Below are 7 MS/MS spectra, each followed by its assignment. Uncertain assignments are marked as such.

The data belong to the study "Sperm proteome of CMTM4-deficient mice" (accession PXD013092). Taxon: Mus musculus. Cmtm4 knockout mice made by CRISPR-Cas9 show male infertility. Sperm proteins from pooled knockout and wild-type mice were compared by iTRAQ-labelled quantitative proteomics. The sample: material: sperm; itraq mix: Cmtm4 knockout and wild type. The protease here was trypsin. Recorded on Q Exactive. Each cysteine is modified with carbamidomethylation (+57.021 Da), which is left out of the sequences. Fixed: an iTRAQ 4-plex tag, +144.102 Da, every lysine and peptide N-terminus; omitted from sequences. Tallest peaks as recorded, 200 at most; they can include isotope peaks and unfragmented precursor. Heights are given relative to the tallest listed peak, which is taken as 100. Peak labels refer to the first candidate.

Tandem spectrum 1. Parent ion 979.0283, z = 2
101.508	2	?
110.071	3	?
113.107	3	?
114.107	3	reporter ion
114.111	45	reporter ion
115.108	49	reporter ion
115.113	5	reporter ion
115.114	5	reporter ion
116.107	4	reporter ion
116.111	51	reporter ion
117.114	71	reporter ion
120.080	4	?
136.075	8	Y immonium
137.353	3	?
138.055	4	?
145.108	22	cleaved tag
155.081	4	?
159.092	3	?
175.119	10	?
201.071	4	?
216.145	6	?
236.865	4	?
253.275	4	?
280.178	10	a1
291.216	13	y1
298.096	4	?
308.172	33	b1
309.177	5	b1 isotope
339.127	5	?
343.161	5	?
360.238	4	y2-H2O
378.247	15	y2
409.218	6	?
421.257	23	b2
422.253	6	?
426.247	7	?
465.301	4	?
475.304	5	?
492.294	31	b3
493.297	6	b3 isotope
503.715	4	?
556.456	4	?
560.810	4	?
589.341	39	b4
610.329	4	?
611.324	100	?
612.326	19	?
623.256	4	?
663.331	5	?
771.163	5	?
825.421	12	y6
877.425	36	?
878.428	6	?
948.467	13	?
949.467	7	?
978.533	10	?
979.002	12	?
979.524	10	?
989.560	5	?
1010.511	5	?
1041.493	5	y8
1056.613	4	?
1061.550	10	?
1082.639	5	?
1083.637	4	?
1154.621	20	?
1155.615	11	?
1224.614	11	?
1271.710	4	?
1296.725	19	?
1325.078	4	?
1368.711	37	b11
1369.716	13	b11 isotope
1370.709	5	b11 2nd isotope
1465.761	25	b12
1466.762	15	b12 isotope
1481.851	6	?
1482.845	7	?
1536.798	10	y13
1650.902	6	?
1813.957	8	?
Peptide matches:
- YLAPTILTDVDPNSK + a sodium ion in place of a proton (+21.982 Da) (site open) - 0.90

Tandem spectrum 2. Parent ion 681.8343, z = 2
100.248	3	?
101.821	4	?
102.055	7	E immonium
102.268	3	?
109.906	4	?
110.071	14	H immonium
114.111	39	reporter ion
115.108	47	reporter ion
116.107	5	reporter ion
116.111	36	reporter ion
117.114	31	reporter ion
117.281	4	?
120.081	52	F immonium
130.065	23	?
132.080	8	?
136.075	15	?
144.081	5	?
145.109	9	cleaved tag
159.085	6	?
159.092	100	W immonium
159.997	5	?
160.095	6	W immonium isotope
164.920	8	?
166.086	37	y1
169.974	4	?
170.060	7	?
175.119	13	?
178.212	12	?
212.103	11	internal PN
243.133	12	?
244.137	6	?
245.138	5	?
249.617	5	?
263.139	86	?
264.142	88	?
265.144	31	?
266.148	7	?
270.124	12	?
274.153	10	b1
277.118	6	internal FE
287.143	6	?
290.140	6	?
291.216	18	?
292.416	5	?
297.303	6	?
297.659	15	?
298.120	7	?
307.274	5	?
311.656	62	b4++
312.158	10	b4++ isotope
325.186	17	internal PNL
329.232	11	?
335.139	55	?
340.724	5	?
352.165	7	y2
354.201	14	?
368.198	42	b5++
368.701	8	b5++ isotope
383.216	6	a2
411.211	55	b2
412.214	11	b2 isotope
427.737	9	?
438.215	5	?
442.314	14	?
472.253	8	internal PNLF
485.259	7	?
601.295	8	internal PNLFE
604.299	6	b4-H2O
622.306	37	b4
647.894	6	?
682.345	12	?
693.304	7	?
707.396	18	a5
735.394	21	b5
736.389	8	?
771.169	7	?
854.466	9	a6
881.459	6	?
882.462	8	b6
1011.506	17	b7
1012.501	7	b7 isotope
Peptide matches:
- EHPNLFEWF - 0.99
Formula: C64[13C]3H87N14[15N]O16 | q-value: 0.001 | Species: Mus musculus

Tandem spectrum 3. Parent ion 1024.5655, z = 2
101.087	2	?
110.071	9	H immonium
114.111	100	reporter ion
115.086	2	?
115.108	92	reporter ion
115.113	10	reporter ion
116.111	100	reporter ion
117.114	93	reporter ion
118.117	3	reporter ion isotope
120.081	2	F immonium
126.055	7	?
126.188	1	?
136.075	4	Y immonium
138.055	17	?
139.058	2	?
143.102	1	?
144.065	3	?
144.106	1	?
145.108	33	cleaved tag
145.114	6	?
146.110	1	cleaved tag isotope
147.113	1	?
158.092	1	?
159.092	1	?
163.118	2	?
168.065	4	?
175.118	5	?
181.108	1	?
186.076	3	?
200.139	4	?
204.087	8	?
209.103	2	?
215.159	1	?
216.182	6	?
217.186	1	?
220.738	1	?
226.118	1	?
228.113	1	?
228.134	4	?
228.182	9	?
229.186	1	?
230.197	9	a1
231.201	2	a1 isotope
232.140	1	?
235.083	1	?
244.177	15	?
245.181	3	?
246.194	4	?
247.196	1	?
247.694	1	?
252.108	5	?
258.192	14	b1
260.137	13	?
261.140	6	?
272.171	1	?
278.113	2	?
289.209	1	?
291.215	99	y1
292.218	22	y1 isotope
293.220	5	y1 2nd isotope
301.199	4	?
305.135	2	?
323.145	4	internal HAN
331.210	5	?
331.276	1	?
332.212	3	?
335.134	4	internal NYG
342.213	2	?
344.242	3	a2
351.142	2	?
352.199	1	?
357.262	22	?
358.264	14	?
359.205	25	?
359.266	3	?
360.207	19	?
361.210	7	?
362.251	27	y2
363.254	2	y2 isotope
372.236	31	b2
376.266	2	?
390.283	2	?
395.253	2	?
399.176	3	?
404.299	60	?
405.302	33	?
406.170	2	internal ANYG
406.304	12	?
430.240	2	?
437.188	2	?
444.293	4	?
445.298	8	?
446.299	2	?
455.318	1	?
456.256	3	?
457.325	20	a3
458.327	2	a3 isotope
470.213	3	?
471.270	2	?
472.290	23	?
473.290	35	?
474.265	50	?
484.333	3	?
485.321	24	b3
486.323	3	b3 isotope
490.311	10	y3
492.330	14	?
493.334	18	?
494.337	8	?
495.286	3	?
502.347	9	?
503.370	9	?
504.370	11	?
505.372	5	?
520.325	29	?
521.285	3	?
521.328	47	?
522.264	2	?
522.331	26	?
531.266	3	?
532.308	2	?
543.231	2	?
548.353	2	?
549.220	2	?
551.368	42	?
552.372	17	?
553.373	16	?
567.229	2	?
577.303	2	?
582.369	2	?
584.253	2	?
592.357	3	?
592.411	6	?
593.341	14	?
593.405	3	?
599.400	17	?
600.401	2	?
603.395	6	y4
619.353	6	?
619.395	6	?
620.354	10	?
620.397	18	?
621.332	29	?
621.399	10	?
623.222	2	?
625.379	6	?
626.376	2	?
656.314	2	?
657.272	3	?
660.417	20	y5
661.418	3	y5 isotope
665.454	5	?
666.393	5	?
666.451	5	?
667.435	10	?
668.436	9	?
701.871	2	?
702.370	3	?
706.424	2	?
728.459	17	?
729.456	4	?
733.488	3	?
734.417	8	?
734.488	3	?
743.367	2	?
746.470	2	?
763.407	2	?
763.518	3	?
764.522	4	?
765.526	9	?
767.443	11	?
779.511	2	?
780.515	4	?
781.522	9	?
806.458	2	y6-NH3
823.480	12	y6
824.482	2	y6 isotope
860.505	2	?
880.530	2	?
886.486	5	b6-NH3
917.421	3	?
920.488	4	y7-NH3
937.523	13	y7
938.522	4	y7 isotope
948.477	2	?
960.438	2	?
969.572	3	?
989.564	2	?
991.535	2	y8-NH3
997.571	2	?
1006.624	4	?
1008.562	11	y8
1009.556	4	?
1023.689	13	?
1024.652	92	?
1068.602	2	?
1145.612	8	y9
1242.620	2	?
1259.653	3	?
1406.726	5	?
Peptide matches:
- LNLRFN(+0.98)HANYGLQAK - 0.55
- LN(+0.98)LRFNHANYGLQAK - 0.20
- LNLRFNHANYGLQAK selected as M+1 - 0.15
The 1 Da shift has two readings: isotope or deamidation.
Species: Mus musculus

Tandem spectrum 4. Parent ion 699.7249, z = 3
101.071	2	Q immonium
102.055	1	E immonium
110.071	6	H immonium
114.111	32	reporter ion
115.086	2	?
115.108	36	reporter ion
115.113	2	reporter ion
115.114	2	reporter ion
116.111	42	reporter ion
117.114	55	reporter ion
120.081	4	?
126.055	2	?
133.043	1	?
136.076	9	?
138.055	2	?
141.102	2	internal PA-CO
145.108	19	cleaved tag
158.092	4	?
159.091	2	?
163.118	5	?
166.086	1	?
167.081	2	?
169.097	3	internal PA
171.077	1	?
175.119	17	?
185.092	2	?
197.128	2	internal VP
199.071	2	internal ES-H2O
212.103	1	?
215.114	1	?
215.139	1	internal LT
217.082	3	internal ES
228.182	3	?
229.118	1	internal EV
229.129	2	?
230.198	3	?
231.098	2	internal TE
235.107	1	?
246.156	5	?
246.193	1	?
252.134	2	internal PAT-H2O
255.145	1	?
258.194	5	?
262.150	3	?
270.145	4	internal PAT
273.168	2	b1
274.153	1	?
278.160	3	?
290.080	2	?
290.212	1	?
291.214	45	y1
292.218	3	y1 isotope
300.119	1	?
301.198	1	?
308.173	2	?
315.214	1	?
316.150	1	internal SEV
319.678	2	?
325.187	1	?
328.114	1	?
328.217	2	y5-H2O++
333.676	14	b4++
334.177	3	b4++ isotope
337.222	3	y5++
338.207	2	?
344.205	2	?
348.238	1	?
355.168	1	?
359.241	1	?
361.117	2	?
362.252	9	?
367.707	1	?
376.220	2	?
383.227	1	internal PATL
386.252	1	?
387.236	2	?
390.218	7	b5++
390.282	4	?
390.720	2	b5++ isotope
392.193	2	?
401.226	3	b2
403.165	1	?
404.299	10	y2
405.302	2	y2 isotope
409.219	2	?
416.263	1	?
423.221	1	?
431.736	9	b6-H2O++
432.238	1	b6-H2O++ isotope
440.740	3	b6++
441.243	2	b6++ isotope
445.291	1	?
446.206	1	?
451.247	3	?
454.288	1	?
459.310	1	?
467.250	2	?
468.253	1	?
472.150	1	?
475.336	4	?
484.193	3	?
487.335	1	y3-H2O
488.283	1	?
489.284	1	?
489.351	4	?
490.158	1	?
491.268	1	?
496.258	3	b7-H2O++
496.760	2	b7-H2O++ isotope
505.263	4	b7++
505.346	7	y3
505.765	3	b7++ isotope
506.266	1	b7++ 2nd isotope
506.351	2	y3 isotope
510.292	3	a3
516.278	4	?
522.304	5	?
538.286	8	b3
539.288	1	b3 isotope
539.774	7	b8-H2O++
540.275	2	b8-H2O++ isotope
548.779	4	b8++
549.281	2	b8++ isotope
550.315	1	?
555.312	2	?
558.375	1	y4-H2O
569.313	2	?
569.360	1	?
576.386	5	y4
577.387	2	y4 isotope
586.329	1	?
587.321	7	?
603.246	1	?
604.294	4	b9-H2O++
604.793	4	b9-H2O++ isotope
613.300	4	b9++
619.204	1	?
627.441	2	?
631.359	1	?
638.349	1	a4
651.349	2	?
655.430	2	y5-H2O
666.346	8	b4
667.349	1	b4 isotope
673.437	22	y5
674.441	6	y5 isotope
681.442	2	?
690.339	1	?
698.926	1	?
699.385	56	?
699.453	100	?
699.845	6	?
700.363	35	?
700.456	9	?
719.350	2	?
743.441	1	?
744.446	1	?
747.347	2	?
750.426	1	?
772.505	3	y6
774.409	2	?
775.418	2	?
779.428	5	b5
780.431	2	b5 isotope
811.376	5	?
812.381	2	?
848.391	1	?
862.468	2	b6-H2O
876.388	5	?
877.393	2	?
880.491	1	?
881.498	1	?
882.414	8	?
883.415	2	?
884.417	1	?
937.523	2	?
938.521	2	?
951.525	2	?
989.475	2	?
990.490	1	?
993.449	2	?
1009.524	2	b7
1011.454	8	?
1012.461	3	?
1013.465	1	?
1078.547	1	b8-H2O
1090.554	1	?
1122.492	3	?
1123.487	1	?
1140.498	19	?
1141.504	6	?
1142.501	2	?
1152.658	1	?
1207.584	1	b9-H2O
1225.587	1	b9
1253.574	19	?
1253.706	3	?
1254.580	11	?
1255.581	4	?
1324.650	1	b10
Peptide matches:
- QQHQLTESEVVPATLK selected as M+1 - 0.99
Formula: C86[13C]6H154N24[15N]2O29 | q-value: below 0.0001 | Species: Mus musculus

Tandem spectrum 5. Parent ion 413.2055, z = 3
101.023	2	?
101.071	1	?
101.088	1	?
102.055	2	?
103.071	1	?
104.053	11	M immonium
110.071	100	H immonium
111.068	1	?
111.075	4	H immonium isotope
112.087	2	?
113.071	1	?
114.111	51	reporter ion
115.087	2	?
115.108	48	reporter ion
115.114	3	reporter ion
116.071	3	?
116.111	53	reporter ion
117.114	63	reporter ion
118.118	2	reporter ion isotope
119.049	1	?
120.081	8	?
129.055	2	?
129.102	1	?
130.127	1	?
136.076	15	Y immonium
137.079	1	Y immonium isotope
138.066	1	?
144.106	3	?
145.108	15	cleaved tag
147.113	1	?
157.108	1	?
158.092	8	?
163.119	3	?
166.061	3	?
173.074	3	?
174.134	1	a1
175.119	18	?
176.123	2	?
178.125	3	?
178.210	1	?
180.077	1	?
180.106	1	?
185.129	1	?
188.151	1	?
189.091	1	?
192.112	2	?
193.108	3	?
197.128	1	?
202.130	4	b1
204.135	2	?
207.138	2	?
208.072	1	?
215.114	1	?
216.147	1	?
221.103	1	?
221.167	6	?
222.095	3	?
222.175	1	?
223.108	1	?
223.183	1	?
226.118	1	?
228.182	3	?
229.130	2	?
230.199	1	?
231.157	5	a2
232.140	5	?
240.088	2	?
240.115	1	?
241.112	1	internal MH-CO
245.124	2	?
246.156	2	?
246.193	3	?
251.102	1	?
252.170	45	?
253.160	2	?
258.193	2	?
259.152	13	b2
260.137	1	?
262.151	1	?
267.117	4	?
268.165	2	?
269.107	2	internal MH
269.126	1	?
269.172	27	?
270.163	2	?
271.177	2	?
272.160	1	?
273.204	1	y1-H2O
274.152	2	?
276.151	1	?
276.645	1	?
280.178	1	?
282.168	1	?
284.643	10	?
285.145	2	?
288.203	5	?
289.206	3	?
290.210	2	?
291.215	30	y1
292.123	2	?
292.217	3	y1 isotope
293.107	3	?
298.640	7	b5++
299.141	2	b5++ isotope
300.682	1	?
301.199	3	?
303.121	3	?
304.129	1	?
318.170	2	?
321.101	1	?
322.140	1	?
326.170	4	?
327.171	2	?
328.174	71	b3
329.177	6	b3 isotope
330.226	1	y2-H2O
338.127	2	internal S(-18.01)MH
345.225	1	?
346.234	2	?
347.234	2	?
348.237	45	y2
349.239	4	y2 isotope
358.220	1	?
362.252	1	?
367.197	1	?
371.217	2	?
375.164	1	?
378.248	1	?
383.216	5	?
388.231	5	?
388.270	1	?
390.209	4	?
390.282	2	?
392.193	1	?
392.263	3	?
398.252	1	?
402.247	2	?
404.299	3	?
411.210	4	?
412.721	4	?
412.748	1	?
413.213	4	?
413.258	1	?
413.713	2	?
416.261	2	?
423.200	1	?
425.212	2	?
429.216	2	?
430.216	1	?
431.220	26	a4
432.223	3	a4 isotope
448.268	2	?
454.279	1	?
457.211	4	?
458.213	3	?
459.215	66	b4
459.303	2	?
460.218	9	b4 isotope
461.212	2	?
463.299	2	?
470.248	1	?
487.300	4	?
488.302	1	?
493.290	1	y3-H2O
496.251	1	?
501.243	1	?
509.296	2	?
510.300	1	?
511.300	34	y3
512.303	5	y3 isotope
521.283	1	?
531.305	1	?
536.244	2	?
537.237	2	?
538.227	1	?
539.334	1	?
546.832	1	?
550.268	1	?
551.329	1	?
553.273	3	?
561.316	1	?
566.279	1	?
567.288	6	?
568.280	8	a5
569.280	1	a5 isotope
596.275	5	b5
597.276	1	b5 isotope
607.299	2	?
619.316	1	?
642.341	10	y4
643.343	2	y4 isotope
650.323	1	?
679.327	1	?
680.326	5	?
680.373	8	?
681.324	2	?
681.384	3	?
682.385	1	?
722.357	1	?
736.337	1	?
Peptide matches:
- GGS(-18.01)MHMYGK - 0.90
Formula: C48[13C]6H84N14[15N]2O13S2 | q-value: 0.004 | Species: Mus musculus

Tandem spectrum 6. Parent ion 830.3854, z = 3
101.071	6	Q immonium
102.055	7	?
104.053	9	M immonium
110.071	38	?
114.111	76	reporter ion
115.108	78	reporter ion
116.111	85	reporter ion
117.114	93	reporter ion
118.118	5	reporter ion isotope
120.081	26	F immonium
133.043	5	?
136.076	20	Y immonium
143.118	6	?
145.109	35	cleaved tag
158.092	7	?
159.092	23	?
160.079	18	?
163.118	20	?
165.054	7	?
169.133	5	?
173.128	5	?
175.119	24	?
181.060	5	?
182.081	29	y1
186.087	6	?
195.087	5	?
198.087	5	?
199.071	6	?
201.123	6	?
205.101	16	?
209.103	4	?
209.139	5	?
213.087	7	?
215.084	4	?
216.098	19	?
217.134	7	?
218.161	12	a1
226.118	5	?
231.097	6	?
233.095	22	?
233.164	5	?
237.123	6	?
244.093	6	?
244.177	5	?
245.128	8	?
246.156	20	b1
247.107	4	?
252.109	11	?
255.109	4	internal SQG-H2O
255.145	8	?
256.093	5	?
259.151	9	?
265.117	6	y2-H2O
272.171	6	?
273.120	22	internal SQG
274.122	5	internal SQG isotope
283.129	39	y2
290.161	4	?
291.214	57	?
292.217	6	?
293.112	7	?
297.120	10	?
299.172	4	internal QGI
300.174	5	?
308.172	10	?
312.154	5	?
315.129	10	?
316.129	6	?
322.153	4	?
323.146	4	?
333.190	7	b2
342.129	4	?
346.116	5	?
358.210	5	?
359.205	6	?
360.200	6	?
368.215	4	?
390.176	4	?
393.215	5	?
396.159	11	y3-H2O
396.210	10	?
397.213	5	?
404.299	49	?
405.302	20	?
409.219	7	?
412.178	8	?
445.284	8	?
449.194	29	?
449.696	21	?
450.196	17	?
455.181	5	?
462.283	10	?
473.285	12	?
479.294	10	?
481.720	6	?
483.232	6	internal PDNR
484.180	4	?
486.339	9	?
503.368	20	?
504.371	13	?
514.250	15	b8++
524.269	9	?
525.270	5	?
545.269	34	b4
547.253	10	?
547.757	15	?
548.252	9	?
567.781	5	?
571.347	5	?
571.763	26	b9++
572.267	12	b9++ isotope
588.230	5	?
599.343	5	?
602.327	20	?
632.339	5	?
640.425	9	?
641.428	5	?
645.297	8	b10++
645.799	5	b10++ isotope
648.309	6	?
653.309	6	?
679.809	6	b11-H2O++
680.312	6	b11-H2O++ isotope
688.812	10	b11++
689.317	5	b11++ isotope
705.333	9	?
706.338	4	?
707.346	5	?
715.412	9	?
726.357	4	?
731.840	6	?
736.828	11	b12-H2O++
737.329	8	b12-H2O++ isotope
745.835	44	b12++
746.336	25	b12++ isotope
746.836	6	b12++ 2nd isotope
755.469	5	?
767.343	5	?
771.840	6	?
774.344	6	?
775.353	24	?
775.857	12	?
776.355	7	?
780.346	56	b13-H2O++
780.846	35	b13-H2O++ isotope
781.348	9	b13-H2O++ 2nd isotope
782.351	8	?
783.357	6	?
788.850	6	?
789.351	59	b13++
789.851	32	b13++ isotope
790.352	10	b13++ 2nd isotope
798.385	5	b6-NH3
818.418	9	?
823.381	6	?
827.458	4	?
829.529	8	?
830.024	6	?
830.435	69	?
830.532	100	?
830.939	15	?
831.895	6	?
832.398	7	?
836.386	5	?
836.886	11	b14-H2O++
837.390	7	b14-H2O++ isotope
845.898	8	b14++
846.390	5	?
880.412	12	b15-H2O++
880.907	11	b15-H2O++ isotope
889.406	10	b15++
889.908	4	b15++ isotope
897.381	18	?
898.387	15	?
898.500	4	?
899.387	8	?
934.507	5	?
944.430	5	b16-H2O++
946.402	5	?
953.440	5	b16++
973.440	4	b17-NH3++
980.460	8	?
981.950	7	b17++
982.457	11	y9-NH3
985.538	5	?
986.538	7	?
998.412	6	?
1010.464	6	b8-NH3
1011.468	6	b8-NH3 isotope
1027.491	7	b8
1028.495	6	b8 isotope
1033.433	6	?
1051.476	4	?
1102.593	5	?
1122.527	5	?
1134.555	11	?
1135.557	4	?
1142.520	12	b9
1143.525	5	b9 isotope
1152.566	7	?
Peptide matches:
- TSPDNRPDDFSNSISQGIMTY - 0.99
Formula: C102[13C]3H161N28[15N]O39S | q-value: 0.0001 | Species: Mus musculus

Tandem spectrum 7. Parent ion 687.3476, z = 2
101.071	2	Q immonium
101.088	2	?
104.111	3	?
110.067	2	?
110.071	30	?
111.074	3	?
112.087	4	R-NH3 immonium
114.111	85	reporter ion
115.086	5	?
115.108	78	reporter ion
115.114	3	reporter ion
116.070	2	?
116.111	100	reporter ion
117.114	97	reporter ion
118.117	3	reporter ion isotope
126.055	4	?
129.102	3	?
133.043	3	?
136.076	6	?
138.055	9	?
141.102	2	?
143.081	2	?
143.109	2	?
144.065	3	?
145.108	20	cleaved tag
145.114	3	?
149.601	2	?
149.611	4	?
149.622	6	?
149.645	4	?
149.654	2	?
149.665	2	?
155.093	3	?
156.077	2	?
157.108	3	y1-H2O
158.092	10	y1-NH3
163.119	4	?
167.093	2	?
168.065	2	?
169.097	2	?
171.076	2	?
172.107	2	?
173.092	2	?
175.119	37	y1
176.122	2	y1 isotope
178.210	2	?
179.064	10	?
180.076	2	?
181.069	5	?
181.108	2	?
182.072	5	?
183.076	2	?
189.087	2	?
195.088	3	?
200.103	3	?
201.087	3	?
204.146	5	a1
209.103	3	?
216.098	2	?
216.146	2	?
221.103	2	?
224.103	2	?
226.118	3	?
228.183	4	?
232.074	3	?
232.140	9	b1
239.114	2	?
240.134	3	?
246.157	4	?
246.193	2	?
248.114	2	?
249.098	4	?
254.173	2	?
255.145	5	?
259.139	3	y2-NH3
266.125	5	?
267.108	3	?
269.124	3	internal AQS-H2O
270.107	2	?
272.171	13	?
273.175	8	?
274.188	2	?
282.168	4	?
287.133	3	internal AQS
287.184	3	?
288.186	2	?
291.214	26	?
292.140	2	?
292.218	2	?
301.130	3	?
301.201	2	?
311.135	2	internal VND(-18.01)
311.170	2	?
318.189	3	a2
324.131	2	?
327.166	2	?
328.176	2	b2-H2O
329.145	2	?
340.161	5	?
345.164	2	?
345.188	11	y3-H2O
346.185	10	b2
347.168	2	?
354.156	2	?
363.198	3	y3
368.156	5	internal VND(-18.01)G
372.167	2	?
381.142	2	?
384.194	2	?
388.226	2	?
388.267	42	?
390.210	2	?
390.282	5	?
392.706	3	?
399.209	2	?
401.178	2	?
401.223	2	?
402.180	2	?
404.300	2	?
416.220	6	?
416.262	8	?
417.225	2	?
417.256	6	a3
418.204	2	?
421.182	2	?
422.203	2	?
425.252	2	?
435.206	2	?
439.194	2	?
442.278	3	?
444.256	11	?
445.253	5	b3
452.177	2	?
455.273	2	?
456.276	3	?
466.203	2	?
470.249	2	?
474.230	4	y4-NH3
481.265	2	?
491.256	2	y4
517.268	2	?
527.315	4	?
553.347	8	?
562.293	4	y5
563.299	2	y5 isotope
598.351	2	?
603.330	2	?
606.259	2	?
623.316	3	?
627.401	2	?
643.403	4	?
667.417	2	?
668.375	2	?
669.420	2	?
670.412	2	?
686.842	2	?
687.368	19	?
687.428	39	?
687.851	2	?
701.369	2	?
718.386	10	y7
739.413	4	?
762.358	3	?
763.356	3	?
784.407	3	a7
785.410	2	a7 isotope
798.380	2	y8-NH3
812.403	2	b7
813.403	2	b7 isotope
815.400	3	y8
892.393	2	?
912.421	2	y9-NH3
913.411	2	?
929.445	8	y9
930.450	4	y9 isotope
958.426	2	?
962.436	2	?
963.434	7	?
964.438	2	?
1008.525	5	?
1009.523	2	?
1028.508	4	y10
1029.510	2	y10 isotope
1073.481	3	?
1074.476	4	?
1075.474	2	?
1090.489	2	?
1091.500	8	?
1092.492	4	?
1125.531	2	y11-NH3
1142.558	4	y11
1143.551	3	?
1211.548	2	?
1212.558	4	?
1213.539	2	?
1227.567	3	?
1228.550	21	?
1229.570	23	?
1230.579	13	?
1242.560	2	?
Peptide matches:
- SNVND(-18.01)GVAQSTR - 0.90
Formula: C52[13C]3H92N19[15N]O21 | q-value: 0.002 | Species: Mus musculus